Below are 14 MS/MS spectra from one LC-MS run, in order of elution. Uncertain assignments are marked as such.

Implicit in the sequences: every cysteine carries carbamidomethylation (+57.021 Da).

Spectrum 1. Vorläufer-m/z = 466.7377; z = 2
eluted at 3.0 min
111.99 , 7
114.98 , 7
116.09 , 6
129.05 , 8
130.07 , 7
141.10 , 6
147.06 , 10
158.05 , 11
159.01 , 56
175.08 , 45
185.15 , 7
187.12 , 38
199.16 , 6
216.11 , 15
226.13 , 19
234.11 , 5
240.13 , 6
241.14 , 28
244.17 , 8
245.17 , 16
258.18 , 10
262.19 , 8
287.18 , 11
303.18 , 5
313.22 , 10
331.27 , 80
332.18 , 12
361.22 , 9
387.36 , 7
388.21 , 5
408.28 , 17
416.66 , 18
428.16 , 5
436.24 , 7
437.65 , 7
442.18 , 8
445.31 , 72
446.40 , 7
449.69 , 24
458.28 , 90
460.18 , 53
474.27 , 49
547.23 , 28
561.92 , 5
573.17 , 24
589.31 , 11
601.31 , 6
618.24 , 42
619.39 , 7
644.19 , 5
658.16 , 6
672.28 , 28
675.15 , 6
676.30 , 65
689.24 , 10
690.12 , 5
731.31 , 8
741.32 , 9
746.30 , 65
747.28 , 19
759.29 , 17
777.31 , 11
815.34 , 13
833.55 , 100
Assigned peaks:
y1 147.06
y2 234.11
y3 331.27
y4 460.18
y5 547.23
y6 618.24
y7 689.24
y8 746.30
y9 833.55
b2 187.12
b3 244.17
y1-H2O 129.05
y3-H2O 313.22
y4-H2O 442.18
y6-NH3 601.31
y7-NH3 672.28
y9-H2O 815.34
b3-H2O 226.13
a2 159.01
a4 287.18
a3 or y2-H2O 216.11
y6 13C 619.39
y7 13C 690.12
y8 13C 747.28
Possible identities:
1) VSGAASEPSK - firm, 99%
Chemical formula: C38H65N11O16 | Monoisotopic mass: 931.4611 Da | Precursor mass error: -0.2 ppm | Intensity explained: 49% | Organism: Homo sapiens | Measured neutral mass: 931.461 Da

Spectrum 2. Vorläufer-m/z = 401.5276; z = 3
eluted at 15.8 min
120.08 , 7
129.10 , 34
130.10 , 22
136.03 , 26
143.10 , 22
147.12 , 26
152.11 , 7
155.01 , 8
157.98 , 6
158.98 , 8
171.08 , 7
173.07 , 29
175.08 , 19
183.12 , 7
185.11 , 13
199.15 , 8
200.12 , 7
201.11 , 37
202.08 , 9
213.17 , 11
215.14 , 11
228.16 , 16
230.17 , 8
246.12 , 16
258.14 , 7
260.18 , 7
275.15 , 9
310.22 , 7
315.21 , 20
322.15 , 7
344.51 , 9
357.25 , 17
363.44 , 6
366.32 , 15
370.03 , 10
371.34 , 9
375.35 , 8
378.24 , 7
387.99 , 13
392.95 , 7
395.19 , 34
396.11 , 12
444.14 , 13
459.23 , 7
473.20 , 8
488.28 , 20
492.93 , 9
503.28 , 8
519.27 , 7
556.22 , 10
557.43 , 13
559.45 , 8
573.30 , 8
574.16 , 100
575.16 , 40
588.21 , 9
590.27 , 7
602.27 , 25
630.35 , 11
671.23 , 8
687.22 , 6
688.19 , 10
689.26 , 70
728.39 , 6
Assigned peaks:
y1 175.08
y3 2+ 152.11
b6 459.23
y2-NH3 215.14
y4-NH3 357.25
b2-H2O 185.11
a3 246.12
y9 2+ or b10 2+ 344.51
y7 or b8 573.30
y8 or b9 630.35
Possible identities:
1) MAAAGGGGGGAAAAGR - fair, 70%
Measured neutral mass: 1201.561 Da

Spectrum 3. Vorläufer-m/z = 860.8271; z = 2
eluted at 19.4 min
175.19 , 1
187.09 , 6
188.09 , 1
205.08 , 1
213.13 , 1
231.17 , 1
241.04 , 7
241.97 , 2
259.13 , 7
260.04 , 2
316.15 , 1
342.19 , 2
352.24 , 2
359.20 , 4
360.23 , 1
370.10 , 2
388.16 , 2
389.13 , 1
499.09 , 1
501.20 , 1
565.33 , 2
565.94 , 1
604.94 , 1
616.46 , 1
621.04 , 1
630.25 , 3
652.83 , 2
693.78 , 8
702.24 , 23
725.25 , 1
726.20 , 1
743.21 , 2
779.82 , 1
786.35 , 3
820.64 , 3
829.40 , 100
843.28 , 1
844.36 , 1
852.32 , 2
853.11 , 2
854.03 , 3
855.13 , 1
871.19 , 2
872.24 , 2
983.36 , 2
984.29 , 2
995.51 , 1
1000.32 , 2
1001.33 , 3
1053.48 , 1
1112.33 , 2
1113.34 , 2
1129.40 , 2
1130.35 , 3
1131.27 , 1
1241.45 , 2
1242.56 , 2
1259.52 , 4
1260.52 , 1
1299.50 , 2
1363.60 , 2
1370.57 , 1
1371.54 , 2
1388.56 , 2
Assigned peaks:
b8 1000.32
b9 1129.40
y2-H2O 187.09
b9-NH3 1112.33
b10-NH3 1241.45
b10-NH3 13C 1242.56
Possible identities:
1) QAHFEEEEEEEEEG - good, 90%
Chemical formula: C70H97N17O34 | Monoisotopic mass: 1719.6384 Da | Precursor mass error: +0.7 ppm | Intensity explained: 6% | Organism: Homo sapiens | Measured neutral mass: 1719.640 Da

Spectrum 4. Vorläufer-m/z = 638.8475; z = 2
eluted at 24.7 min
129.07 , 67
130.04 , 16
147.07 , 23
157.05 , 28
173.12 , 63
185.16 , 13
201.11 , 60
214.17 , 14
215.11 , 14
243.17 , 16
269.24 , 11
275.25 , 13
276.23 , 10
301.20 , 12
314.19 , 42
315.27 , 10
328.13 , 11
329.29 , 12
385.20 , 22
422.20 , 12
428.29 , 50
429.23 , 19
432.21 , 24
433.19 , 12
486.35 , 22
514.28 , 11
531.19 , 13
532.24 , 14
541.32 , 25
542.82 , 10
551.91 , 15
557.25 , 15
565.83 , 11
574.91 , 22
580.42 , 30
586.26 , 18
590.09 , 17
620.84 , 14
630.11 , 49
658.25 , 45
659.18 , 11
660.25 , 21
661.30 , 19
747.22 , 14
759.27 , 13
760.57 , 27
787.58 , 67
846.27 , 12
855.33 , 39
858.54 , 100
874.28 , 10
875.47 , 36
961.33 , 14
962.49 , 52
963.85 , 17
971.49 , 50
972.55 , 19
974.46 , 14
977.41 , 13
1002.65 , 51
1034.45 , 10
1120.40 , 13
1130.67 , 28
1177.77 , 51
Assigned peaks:
y1 147.07
y2 275.25
y3 422.20
y9 2+ 574.91
b4 486.35
b7 855.33
b7 2+ 428.29
b8 1002.65
b9 1130.67
y1-H2O 129.07
a2 214.17
prec-H2O 2+ 630.11
Possible identities:
1) KLEDLQQFQK - tentative, 55%
Measured neutral mass: 1275.680 Da

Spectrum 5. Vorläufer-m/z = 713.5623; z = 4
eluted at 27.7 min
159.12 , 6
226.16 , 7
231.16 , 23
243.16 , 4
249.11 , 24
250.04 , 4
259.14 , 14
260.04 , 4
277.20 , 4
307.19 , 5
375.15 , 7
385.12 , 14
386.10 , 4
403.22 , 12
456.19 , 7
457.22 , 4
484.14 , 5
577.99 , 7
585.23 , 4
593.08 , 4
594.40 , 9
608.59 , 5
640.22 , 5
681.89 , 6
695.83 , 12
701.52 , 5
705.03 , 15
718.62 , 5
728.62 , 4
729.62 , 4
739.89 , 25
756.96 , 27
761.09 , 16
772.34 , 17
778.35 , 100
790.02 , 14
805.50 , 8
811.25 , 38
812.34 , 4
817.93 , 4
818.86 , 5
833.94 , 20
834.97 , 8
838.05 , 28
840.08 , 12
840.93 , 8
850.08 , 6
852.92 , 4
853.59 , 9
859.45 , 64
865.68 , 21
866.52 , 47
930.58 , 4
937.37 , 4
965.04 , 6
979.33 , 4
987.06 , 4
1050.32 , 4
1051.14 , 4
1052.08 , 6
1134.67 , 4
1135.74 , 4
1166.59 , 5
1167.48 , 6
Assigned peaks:
y2 307.19
y7 979.33
y8 1050.32
y9 2+ 594.40
y11 2+ 761.09
y13 2+ 865.68
y15 2+ 987.06
y17 3+ 739.89
y18 2+ 1166.59
y18 3+ 778.35
y19 3+ 811.25
y20 3+ 840.08
y21 3+ 859.45
b2 277.20
b2-H2O 259.14
b4-H2O 403.22
a2 249.11
y18-H2O 3+ or y18-NH3 3+ 772.34
immonium W 159.12
Possible identities:
1) EFGSVDDENKPIWM[+15.9949]HAEEREECK - firm, 99%
Chemical formula: C120H179N33O44S2 | Monoisotopic mass: 2850.2225 Da | Precursor mass error: -0.8 ppm | Intensity explained: 50% | Organism: Homo sapiens | Measured neutral mass: 2850.220 Da

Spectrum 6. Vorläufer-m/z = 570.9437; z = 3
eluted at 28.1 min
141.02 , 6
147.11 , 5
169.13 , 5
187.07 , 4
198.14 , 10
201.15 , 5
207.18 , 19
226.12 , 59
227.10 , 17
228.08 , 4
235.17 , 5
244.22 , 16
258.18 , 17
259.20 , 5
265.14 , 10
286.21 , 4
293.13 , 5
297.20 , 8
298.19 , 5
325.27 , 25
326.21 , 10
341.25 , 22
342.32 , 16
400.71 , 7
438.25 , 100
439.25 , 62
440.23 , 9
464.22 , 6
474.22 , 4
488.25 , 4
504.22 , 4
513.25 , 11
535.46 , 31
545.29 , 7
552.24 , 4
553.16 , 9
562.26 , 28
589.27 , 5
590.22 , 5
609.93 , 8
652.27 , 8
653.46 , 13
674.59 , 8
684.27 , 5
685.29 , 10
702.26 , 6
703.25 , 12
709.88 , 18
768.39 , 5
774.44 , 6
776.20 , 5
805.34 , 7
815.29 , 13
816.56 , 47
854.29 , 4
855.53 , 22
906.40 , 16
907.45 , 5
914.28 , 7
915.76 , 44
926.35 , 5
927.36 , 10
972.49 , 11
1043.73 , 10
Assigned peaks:
y1 147.11
y6 776.20
y7 3+ 297.20
y9 2+ 553.16
y10 2+ 609.93
y11 2+ 674.59
y12 2+ 709.88
b2 293.13
y2-NH3 286.21
a2 265.14
Possible identities:
1) YEAELSELEQSERK - good, 90%
Chemical formula: C72H115N19O29 | Monoisotopic mass: 1709.8108 Da | Precursor mass error: -0.9 ppm | Intensity explained: 9% | Organism: Homo sapiens | Measured neutral mass: 1709.809 Da

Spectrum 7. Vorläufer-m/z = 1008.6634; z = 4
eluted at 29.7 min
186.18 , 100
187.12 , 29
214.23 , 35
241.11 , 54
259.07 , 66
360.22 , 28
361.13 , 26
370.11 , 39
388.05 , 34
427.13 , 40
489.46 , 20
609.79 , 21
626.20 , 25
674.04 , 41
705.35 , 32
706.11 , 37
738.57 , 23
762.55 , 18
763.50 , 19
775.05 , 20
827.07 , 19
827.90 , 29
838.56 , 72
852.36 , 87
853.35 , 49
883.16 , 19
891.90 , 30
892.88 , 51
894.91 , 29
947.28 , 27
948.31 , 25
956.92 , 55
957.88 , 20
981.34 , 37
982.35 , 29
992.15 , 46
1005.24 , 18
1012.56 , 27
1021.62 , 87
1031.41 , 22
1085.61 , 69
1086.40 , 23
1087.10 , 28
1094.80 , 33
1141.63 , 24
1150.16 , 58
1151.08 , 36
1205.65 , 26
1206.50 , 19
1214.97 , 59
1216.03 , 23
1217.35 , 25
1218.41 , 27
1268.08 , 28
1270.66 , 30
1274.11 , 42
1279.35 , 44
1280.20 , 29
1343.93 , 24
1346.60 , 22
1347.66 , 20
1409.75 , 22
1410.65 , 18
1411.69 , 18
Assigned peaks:
y3 360.22
y4 489.46
y5 626.20
y7 852.36
y8 981.34
y9 1094.80
y12 1409.75
y12 2+ 705.35
y15 2+ 891.90
y18 2+ 1085.61
y19 2+ 1150.16
y20 2+ 1214.97
y21 2+ 1279.35
y22 2+ 1343.93
y27 3+ 1087.10
b2 214.23
b6 2+ 388.05
b8 1031.41
b10 1217.35
b11 1346.60
b11 2+ 674.04
b12 2+ 738.57
a2 186.18
y10-H2O or y20-H2O 2+ 1205.65
y7 13C 853.35
y8 13C 982.35
b11 13C 1347.66
y12 13C 1410.65
Possible identities:
1) NVM[+15.9949]YLHQEGEEEEEEEEEEEDGEEIEPEHEGRK - firm, 99%
Chemical formula: C164H243N43O74S | Monoisotopic mass: 4030.6294 Da | Precursor mass error: -1.2 ppm | Intensity explained: 47% | Organism: Homo sapiens | Measured neutral mass: 4030.624 Da

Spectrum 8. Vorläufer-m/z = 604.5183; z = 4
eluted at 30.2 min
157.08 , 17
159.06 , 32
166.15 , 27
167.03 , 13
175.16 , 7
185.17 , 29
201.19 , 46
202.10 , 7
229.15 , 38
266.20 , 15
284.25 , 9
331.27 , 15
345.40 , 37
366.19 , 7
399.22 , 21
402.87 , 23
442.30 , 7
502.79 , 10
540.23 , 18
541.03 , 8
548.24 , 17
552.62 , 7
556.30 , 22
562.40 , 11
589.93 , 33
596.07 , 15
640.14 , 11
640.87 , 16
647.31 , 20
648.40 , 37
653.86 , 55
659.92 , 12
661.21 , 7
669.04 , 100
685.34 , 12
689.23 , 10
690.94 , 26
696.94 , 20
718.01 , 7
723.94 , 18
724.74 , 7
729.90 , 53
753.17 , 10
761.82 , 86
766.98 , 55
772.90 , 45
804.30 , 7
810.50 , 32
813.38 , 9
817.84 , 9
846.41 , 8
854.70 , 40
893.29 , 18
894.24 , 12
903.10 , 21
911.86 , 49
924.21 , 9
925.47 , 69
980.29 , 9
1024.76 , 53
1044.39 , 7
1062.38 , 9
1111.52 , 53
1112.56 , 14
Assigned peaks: no assignments
Possible identities: no reliable match
Measured neutral mass: 2414.044 Da

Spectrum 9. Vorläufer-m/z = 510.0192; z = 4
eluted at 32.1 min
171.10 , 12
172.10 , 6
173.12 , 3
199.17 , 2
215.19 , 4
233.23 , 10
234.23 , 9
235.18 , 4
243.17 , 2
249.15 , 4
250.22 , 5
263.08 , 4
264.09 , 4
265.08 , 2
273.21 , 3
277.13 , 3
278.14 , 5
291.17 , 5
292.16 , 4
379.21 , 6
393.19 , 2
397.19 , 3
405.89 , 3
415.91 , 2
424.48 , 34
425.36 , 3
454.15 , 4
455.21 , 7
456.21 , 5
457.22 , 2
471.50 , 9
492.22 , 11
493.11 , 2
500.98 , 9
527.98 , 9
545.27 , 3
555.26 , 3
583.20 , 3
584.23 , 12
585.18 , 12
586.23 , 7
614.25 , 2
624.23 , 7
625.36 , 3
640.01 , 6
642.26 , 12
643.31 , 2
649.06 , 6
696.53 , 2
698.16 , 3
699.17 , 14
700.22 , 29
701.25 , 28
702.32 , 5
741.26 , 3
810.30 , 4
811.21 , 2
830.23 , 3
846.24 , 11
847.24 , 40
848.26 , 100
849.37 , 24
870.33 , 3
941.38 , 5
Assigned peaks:
y5 585.18
y6 700.22
y8 870.33
b10 2+ 584.23
y9 2+ or b8 2+ 492.22
y10 2+ or b9 2+ 527.98
Possible identities:
1) LAYELYTEALGIDPNNIK - fair, 70%
Measured neutral mass: 2036.048 Da

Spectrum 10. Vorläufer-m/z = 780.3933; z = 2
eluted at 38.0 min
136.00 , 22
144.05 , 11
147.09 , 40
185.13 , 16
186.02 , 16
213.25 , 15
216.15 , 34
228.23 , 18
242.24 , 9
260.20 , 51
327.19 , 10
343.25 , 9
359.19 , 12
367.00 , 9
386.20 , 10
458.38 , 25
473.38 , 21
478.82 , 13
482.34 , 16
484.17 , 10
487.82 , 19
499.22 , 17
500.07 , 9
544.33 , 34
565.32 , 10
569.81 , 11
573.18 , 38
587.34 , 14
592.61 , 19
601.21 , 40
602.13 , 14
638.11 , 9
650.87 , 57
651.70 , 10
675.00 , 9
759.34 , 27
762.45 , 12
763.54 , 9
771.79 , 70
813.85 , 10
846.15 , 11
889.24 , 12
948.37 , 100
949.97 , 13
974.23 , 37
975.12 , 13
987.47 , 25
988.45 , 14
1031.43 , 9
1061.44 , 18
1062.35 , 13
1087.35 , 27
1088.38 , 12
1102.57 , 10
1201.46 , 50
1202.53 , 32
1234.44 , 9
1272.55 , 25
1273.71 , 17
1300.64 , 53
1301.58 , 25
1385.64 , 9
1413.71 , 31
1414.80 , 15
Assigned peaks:
y1 147.09
y2 260.20
y3 359.19
y4 473.38
y8 987.47
y9 1102.57
y11 2+ 638.11
b3 343.25
b4 458.38
b5 573.18
b6 759.34
b7 846.15
b8 974.23
b8 2+ 487.82
b9 1087.35
b9 2+ 544.33
b10 1201.46
b10 2+ 601.21
b11 1300.64
b11 2+ 650.87
b12 1413.71
y2-H2O 242.24
y12-H2O or a12 1385.64
prec-H2O 2+ 771.79
b8 13C 975.12
y8 13C 988.45
b9 13C 1088.38
b10 13C 1202.53
b11 13C 1301.58
b12 13C 1414.80
Possible identities:
1) REGDDWSQLNVLK - firm, 99%
Chemical formula: C67H106N20O23 | Monoisotopic mass: 1558.7740 Da | Precursor mass error: -1.2 ppm | Intensity explained: 60% | Organism: Homo sapiens | Measured neutral mass: 1558.772 Da

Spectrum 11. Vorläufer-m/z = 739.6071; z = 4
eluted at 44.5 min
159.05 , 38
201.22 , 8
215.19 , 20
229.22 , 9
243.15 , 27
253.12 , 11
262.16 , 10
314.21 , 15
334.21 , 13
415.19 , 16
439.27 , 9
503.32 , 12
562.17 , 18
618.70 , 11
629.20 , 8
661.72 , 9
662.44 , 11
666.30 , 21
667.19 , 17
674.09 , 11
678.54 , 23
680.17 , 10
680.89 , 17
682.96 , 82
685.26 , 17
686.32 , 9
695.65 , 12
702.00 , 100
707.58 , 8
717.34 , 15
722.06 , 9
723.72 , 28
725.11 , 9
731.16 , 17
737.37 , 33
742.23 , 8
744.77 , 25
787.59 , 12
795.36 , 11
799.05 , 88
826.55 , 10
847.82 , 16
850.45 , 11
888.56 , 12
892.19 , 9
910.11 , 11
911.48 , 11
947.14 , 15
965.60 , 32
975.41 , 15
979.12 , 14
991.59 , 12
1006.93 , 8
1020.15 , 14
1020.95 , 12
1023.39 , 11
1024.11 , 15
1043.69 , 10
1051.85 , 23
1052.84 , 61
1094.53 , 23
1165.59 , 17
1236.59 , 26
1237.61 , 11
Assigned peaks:
y2 262.16
y6 685.26
y8 911.48
y13 2+ 795.36
y17 2+ 975.41
y18 3+ 682.96
y19 2+ 1051.85
y19 3+ 702.00
y21 3+ 799.05
b2 229.22
b3 415.19
b4 562.17
b5 725.11
y18 2+ or b17 2+ 1023.39
immonium W 159.05
y6 13C 686.32
Possible identities:
1) LDWM[+15.9949]YQGPGGM[+15.9949]VNRDEYLLGRPIDK - firm, 99%
Chemical formula: C130H199N35O40S2 | Monoisotopic mass: 2954.4055 Da | Precursor mass error: -2.1 ppm | Intensity explained: 38% | Organism: Homo sapiens | Measured neutral mass: 2954.399 Da

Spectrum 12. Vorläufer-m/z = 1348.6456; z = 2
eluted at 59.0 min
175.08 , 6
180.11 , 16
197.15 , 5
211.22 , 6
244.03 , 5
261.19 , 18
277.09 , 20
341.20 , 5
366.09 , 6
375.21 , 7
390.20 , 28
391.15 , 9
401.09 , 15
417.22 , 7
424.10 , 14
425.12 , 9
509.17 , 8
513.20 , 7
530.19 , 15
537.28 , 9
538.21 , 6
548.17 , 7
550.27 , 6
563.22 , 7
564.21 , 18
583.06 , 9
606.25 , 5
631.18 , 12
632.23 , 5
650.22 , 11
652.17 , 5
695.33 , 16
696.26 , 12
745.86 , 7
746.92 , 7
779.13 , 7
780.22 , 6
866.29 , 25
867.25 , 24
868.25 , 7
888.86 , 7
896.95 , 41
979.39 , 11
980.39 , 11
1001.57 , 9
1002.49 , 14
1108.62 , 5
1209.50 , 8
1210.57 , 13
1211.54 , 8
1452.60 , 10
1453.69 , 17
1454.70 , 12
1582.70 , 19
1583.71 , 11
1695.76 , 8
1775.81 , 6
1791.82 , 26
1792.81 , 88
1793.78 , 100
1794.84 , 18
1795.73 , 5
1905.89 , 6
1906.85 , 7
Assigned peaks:
y1 175.08
y3 375.21
y5 563.22
y6 650.22
y8 866.29
y9 979.39
y10 1108.62
y11 1209.50
y13 1452.60
y16 1791.82
y18 2+ 1001.57
b2 261.19
b3 390.20
b4 537.28
b6 695.33
b9 1002.49
b2-NH3 244.03
b5-H2O 606.25
a4 509.17
b3 13C 391.15
Possible identities:
1) IM[+15.9949]EFSAPLPLENETEISESGMTVR - firm, 99%
Chemical formula: C115H186N28O42S2 | Monoisotopic mass: 2695.2721 Da | Precursor mass error: +1.7 ppm | Intensity explained: 27% | Organism: Homo sapiens | Measured neutral mass: 2695.277 Da

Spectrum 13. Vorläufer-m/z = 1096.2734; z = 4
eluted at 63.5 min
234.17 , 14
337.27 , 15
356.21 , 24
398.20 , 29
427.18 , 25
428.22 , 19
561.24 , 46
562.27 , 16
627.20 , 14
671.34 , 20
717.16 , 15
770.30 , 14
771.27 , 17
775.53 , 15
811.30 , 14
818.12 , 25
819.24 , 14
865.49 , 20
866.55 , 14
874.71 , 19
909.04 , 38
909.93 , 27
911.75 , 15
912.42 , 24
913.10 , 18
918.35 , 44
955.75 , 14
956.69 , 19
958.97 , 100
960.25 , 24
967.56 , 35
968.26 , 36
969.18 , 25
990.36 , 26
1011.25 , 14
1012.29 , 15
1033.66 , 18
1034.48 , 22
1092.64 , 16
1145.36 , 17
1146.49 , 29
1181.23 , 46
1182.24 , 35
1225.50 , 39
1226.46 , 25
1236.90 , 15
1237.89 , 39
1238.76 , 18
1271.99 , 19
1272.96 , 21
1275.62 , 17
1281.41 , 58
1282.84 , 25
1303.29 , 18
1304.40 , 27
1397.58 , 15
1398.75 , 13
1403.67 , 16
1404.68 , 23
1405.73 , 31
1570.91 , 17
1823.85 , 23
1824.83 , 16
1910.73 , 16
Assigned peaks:
y2 234.17
y5 561.24
y7 811.30
y9 1011.25
y12 1397.58
y18 2+ 955.75
y19 2+ 1012.29
y23 2+ 1225.50
b13 2+ 818.12
b14 2+ 874.71
b15 2+ 918.35
b16 2+ 967.56
b19 2+ 1145.36
b3-H2O 398.20
y8-NH3 or b14-H2O 2+ 865.49
b21 2+ or b33 3+ 1236.90
y5 13C 562.27
y12 13C 1398.75
Possible identities:
1) RMQDYQDSCILHSLSVPEEAISPGVTASWIEAHLPDDSK - good, 90%
Chemical formula: C189H293N51O65S2 | Monoisotopic mass: 4381.0631 Da | Precursor mass error: +0.3 ppm | Intensity explained: 26% | Organism: Homo sapiens | Measured neutral mass: 4381.064 Da

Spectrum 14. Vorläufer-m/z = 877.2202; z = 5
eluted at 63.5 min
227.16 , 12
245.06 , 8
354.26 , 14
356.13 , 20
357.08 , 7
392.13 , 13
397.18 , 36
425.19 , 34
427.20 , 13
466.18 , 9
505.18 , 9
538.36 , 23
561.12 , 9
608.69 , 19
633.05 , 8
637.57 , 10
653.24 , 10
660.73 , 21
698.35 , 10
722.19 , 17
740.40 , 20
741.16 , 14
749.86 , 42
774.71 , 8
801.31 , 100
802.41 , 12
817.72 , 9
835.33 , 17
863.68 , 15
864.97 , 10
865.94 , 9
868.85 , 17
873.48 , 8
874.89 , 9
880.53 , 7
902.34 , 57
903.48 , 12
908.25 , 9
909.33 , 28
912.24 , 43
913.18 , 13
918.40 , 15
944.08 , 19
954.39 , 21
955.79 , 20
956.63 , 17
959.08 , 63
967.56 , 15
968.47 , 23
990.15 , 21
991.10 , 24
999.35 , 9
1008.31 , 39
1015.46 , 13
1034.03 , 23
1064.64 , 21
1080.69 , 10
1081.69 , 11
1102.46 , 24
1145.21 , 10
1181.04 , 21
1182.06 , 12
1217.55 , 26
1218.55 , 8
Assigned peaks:
y5 561.12
y16 2+ 863.68
y17 2+ 912.24
b16 2+ 967.56
b18 2+ 1080.69
b19 2+ 1145.21
b23-H2O 3+ 880.53
Possible identities:
1) RMQDYQDSCILHSLSVPEEAISPGVTASWIEAHLPDDSK - good, 90%
Chemical formula: C189H293N51O65S2 | Monoisotopic mass: 4381.0631 Da | Precursor mass error: +0.3 ppm | Intensity explained: 9% | Organism: Homo sapiens | Measured neutral mass: 4381.065 Da

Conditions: Species listed for the study: Homo sapiens and Human coronavirus OC43. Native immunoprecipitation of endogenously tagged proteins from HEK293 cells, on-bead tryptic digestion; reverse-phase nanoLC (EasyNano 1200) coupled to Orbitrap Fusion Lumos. Peptides were produced with trypsin as the protease. Instrument: Orbitrap Fusion Lumos, HCD. Expect fragment mass errors of up to 0.5 m/z.